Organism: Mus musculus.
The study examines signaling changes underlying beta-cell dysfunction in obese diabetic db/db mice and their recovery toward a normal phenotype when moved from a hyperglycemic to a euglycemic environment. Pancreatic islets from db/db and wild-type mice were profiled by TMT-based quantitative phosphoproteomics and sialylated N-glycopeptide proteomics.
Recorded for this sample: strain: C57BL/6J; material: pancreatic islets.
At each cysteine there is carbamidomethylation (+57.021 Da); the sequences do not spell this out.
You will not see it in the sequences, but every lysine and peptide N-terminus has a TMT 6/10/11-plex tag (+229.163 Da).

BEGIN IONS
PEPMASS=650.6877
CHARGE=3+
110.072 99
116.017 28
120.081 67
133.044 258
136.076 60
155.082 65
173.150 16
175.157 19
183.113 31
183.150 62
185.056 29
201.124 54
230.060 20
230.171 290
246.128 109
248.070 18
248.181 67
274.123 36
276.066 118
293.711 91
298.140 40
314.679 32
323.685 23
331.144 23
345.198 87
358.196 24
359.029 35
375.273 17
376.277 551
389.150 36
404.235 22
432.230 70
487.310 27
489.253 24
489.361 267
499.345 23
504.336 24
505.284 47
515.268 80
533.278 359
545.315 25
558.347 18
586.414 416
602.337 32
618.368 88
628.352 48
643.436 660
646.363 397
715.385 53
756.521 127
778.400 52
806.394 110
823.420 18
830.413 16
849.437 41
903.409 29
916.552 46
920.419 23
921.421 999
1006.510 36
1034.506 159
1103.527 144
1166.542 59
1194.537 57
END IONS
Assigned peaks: 133.04: imm(C(cam)), 155.08: int. GP, 230.17: whole tag, 246.13: int. LC-CO, 248.07: int. CD-CO, 274.12: int. LC, 276.07: int. CD, 293.71: y_3++, 331.14: int. CIG, 345.20: b_1, 376.28: y_1, 389.15: int. LCD, 404.24: a_2, 432.23: b_2, 489.36: y_2, 505.28: a_3, 515.27: b_3-H2O, 533.28: b_3, 586.41: y_3, 618.37: a_4, 628.35: b_4-H2O, 643.44: y_4, 646.36: b_4, 756.52: y_5, 778.40: a_5, 806.39: b_5, 903.41: b_6-H2O, 916.55: y_6, 921.42: b_6, 1006.51: a_7, 1034.51: b_7, 1166.54: a_8, 1194.54: b_8
Putative peptide: N(+0.98)STLCDLCIGPLK - near certain
Modifications: deamidation on N1 | Theoretical neutral mass: 1949.0368 Da | Precursor error: +2.3 ppm | Share of listed intensity explained: 83% | Bonds covered: 12 of 12 | Protein match: Serotransferrin (Tf, Q921I1) | Taxon: Mus musculus | Order taken from the database: none